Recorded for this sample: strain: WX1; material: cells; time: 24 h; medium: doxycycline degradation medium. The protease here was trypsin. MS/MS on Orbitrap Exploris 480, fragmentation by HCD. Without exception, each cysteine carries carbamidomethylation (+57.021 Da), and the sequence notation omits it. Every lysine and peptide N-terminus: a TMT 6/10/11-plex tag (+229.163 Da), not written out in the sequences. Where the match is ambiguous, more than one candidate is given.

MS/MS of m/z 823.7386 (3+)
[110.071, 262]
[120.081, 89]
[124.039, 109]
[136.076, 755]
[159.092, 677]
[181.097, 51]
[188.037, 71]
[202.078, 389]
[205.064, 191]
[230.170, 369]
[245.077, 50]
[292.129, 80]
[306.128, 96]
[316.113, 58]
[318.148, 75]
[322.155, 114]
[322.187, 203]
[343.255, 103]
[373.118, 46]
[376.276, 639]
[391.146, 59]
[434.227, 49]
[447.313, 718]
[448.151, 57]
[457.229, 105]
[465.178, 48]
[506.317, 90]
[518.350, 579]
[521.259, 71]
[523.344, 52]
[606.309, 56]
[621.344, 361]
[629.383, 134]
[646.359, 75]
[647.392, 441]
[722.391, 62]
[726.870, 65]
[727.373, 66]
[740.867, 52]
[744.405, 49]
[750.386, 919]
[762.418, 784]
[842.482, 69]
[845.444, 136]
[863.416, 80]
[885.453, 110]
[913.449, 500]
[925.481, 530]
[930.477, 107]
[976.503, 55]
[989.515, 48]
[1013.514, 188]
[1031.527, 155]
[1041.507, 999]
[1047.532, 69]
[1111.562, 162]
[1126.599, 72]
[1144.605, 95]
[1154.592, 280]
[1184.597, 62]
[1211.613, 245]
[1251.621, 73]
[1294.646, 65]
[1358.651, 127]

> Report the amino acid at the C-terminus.
K = lysine.

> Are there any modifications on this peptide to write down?
Yes, record oxidation on M9.

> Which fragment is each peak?
376.28 (y1+ +K), 447.31 (y2+ +A), 518.35 (y3+ +A), 647.39 (y4+ +E), 762.42 (y5+ +D), 925.48 (y6+ +Y), 1111.56 (y7+ +W), 343.26 (b1+ +L), 506.32 (b2+ +Y), 621.34 (b3+ +D), 750.39 (b4+ +E), 913.45 (b5+ +Y), 1041.51 (b6+ +Q), 1154.59 (b7+ +I), 1211.61 (b8+ +G), 1358.65 (b9+ +M[Oxidation]), 629.38 (y4-H2O+), 744.41 (y5-H2O+), 1251.62 (y9-CH4SO+), 1294.65 (b9-CH4SO+), 722.39 (a4+), 885.45 (a5+), 1013.51 (a6+), 1126.60 (a7+), 205.06 (int GM[Oxidation]), 245.08 (int DE), 292.13 (int YQ), 316.11 (int DEA), 318.15 (int IGM[Oxidation]), 391.15 (int GM[Oxidation]W), 465.18 (int WYD), 136.08 (immonium Y), 159.09 (immonium W), 230.17 (whole tag)

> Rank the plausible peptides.
LYDEYQIGM[Oxidation]WYDEAAK
How sure: 99%